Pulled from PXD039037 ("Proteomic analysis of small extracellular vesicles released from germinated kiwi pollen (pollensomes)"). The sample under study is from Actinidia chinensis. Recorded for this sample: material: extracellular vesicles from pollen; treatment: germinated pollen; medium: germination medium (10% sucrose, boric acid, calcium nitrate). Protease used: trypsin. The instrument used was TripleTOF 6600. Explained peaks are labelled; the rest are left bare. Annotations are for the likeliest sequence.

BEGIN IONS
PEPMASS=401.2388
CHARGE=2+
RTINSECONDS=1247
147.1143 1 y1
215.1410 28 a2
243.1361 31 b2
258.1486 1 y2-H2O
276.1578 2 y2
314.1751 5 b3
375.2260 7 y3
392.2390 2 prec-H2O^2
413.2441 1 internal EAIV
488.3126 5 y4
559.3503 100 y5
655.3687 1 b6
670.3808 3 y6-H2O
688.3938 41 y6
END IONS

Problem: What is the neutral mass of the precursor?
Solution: 800.463 Da [(m/z − 1.00728) × 2].

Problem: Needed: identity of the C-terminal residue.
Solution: K (lysine).

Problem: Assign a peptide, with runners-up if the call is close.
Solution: LEAIVEK
Estimated confidence: 0.99